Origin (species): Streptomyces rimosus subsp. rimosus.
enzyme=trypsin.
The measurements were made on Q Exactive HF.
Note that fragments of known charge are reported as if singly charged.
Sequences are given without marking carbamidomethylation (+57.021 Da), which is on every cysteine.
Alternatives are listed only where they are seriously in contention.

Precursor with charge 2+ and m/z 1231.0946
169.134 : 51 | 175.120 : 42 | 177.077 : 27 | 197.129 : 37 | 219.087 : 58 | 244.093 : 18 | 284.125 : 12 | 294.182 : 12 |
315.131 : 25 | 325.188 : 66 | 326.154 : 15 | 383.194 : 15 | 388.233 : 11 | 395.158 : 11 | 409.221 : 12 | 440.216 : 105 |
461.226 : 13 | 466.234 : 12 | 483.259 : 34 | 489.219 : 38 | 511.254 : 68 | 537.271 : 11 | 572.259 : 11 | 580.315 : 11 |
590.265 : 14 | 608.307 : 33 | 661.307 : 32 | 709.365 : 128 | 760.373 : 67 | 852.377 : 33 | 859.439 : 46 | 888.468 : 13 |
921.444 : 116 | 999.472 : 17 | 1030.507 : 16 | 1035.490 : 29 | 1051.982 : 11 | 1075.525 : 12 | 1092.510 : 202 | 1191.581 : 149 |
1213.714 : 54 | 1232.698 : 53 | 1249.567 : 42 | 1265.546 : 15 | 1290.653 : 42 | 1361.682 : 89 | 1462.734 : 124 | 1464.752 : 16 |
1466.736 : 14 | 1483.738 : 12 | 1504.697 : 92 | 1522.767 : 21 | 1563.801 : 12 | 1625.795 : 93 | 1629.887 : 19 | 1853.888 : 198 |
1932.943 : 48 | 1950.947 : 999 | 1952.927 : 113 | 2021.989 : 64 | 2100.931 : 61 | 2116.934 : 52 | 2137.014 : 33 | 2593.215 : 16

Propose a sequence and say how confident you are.
PVQDAPPMYTAVVGNPDSYAAAAR
Estimated confidence: near certain

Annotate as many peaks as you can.
- a(2), 169.134
- y(1), 175.120
- b(2), 197.129
- internal QD, 244.093
- internal DAP, 284.125
- internal QDA, 315.131
- b(3), 325.188
- internal PPM, 326.154
- y(4), 388.233
- b(4), 440.216
- a(5), 483.259
- internal PPMY, 489.219
- b(5), 511.254
- a(6), 580.315
- internal PPMYT, 590.265
- b(6), 608.307
- internal PPMYTA, 661.307
- y(7), 709.365
- y(9), 921.444
- b(9), 999.472
- y(10), 1035.490
- y(11), 1092.510
- y(12), 1191.581
- y(13), 1290.653
- y(14), 1361.682
- y(15), 1462.734
- y(16), 1625.795
- y(18), 1853.888
- y(19)-H2O, 1932.943
- y(19), 1950.947
- y(20), 2021.989
- y(21), 2137.014

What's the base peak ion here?
m/z 1950.947, ion y(19), the last 19 residues (PPMYTAVVGNPDSYAAAAR), charge 1+.